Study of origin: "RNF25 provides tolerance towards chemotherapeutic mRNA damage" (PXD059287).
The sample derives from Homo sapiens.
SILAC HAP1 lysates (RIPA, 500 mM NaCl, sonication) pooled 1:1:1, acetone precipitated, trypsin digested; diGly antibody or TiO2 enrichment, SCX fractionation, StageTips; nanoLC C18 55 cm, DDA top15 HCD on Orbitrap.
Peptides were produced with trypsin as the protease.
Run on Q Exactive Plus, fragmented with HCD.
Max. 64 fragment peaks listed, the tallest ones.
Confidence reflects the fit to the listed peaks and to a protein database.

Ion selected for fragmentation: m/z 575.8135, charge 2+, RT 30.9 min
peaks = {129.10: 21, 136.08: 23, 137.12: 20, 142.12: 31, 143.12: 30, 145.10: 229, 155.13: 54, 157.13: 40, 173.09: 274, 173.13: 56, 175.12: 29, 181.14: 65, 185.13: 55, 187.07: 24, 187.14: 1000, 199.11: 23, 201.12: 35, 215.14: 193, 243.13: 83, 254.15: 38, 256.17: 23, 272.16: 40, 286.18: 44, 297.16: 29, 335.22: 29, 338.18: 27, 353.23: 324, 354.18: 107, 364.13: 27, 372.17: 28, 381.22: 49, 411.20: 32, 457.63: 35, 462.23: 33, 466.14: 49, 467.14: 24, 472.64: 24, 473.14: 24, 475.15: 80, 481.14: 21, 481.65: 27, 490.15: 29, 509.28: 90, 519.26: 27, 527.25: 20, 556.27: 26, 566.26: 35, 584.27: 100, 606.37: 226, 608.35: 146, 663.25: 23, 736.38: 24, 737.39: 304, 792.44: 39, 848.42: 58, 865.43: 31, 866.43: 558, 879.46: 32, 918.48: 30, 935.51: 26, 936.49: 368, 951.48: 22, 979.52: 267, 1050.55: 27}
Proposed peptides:
* TIGSGEPGVPTK(+8.01) 99%
Molecular formula: C43[13C]6H83N11[15N]2O18 | Error: +0.3 ppm | Intensity explained: 42% | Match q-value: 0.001 | Protein match: RNA-binding protein 26 (RBM26, Q5T8P6) | Precursor neutral mass: 1149.612 Da
Marked peaks:
187.14 a2+
936.49 y10+
353.23 y3+
606.37 y6+
215.14 b2+
155.13 y1+
272.16 b3+
792.44 y8+
254.15 b3-H2O+
879.46 y9+
918.48 y10-H2O+
335.22 y3-H2O+
187.07 int. GE
199.11 int. PT
256.17 y2+
137.12 y1-H2O+
527.25 b6-H2O+